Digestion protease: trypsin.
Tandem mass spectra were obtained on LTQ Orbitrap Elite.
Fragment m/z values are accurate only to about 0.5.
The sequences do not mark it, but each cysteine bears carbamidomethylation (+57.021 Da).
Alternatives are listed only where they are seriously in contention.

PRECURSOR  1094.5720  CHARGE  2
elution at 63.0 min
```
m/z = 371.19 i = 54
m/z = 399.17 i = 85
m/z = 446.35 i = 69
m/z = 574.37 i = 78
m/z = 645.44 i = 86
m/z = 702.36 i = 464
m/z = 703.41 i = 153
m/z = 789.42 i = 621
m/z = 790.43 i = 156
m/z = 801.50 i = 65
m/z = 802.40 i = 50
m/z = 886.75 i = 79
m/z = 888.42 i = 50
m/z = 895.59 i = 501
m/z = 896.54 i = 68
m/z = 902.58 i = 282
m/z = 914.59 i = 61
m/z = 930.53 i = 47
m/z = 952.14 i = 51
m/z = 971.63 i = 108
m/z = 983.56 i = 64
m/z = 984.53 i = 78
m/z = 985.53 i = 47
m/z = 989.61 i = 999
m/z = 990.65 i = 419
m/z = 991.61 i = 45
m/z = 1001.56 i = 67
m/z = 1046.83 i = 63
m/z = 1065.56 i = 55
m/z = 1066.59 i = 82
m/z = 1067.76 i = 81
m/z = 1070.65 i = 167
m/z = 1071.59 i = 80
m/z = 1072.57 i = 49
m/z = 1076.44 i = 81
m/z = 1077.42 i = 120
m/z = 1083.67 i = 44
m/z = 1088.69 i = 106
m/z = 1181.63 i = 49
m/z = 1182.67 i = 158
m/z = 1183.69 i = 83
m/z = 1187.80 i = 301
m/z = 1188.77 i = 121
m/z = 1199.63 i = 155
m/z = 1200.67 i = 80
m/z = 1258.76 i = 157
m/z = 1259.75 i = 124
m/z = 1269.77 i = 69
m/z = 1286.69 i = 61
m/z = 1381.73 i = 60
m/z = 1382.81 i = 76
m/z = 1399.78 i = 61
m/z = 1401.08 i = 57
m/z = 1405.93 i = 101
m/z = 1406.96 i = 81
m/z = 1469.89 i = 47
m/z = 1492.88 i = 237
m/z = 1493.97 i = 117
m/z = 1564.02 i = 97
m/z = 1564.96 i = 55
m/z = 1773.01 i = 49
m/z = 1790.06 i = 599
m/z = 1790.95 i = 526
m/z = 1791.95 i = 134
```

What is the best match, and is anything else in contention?
NNGLPEASFAVVSLSGAQSLAR [99%]

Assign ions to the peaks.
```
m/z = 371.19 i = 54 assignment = a4
m/z = 399.17 i = 85 assignment = b4
m/z = 446.35 i = 69 assignment = y4
m/z = 574.37 i = 78 assignment = y5
m/z = 645.44 i = 86 assignment = y6
m/z = 702.36 i = 464 assignment = y7
m/z = 703.41 i = 153 assignment = y7 M+1
m/z = 789.42 i = 621 assignment = y8
m/z = 790.43 i = 156 assignment = y8 M+1
m/z = 801.50 i = 65 assignment = ?
m/z = 802.40 i = 50 assignment = ?
m/z = 886.75 i = 79 assignment = ?
m/z = 888.42 i = 50 assignment = ?
m/z = 895.59 i = 501 assignment = y18^2
m/z = 896.54 i = 68 assignment = ?
m/z = 902.58 i = 282 assignment = y9
m/z = 914.59 i = 61 assignment = ?
m/z = 930.53 i = 47 assignment = b9
m/z = 952.14 i = 51 assignment = y19^2
m/z = 971.63 i = 108 assignment = y10-H2O or y20-H2O^2
m/z = 983.56 i = 64 assignment = b10-H2O
m/z = 984.53 i = 78 assignment = b10-NH3
m/z = 985.53 i = 47 assignment = b10-NH3 M+1
m/z = 989.61 i = 999 assignment = y10
m/z = 990.65 i = 419 assignment = y10 M+1
m/z = 991.61 i = 45 assignment = ?
m/z = 1001.56 i = 67 assignment = b10
m/z = 1046.83 i = 63 assignment = ?
m/z = 1065.56 i = 55 assignment = ?
m/z = 1066.59 i = 82 assignment = ?
m/z = 1067.76 i = 81 assignment = ?
m/z = 1070.65 i = 167 assignment = y11-H2O
m/z = 1071.59 i = 80 assignment = y11-H2O M+1
m/z = 1072.57 i = 49 assignment = ?
m/z = 1076.44 i = 81 assignment = ?
m/z = 1077.42 i = 120 assignment = ?
m/z = 1083.67 i = 44 assignment = b11-NH3
m/z = 1088.69 i = 106 assignment = y11
m/z = 1181.63 i = 49 assignment = b12-H2O
m/z = 1182.67 i = 158 assignment = b12-NH3
m/z = 1183.69 i = 83 assignment = b12-NH3 M+1
m/z = 1187.80 i = 301 assignment = y12
m/z = 1188.77 i = 121 assignment = y12 M+1
m/z = 1199.63 i = 155 assignment = b12
m/z = 1200.67 i = 80 assignment = b12 M+1
m/z = 1258.76 i = 157 assignment = y13
m/z = 1259.75 i = 124 assignment = y13 M+1
m/z = 1269.77 i = 69 assignment = b13-NH3
m/z = 1286.69 i = 61 assignment = b13
m/z = 1381.73 i = 60 assignment = b14-H2O
m/z = 1382.81 i = 76 assignment = b14-NH3
m/z = 1399.78 i = 61 assignment = b14
m/z = 1401.08 i = 57 assignment = ?
m/z = 1405.93 i = 101 assignment = y14
m/z = 1406.96 i = 81 assignment = y14 M+1
m/z = 1469.89 i = 47 assignment = b15-NH3
m/z = 1492.88 i = 237 assignment = y15
m/z = 1493.97 i = 117 assignment = y15 M+1
m/z = 1564.02 i = 97 assignment = y16
m/z = 1564.96 i = 55 assignment = y16 M+1
m/z = 1773.01 i = 49 assignment = y18-NH3
m/z = 1790.06 i = 599 assignment = y18
m/z = 1790.95 i = 526 assignment = y18 M+1
m/z = 1791.95 i = 134 assignment = ?
```

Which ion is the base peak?
Ion: y10. m/z: 989.61. Corresponds to the last 10 residues (SLSGAQSLAR), charge 1+.

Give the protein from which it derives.
Treble clef zinc finger domain-containing protein (TB927.1.1730, Q4GZ46), residues 519 to 540.